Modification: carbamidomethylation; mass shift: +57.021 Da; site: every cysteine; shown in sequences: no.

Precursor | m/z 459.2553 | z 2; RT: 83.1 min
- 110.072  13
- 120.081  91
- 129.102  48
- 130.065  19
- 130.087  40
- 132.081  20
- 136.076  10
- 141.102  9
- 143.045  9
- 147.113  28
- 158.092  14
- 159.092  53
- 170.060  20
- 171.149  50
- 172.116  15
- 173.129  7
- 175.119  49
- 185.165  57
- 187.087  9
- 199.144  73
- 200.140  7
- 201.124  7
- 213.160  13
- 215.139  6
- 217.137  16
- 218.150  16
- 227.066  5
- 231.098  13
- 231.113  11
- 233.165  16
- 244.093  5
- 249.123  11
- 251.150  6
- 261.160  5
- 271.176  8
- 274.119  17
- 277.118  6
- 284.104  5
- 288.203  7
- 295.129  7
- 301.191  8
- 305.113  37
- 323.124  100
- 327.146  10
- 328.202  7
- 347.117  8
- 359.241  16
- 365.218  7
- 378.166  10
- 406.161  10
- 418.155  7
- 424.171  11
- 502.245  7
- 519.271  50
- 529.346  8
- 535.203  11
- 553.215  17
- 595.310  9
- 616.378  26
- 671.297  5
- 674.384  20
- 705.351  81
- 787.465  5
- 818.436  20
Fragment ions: 175.119 y1, 288.203 y2, 359.241 y3, 519.271 y4, 705.351 y5, 818.436 y6, 213.160 b2, 158.092 y1-NH3, 271.176 y2-NH3, 502.245 y4-NH3, 185.165 a2, 418.155 int WCA, 159.092 immonium W
Putative peptide: VLWCALR 99%
Monoisotopic mass: 916.4953 Da
Intensity explained: 29%
Cleavages seen: 6 of 6
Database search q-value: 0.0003
Protein: GDP-Man:Man(3)GlcNAc(2)-PP-Dol alpha-1,2-mannosyltransferase (Alg11, Q3TZM9)
Stretches of unproven order: none

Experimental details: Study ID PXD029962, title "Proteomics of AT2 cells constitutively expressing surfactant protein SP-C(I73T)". Material from Mus musculus was analysed. Recorded for this sample: strain: C57BL/6J; material: isolated lung alveolar type 2 cells; genotype: Sftpc I73T knock-in (I73T/CreERT). The digest was prepared with trypsin. Instrument: Q Exactive HF, HCD.